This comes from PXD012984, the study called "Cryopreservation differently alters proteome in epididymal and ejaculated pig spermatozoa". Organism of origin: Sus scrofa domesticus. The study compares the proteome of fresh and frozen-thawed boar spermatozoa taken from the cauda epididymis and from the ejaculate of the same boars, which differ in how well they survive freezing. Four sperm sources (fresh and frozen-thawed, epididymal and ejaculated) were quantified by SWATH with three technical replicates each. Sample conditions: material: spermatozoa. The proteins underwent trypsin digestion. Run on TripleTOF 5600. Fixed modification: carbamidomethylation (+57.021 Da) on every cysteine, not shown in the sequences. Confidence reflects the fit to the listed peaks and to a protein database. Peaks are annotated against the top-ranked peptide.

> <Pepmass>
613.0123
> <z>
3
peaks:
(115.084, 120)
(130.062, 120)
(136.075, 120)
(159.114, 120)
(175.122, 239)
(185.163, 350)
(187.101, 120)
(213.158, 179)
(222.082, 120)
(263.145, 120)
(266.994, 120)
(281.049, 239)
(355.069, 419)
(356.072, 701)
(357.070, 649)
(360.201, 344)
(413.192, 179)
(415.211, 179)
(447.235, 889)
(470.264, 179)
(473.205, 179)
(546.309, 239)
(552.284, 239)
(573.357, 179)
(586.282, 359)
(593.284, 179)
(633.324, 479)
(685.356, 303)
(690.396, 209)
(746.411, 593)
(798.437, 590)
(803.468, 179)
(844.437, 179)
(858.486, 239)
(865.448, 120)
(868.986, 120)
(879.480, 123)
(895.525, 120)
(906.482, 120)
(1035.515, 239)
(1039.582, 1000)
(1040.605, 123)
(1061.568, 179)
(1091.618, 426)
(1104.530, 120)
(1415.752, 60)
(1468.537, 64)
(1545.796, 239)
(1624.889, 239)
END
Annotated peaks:
175.122: y1+
360.201: y4+
447.235: y5+
546.309: y6+
633.324: y7+
746.411: y8+
1039.582: y11+
1624.889: y16+
213.158: b2+
685.356: b6+
798.437: b7+
1091.618: b10+
185.163: a2+
Proposed peptide: IVSTFHLPPVLSVSGGAR
Posterior probability: 90%
Next best: nothing close
Chemical formula: C84H137N23O23; Theoretical neutral mass: 1836.0258 Da; Error: -5.8 ppm; Backbone bonds with an ion: 9 of 17; Source protein: Arrestin domain-containing 5 (ARRDC5, V5PZZ6); Residues: 253-270; Precursor neutral mass: 1836.015 Da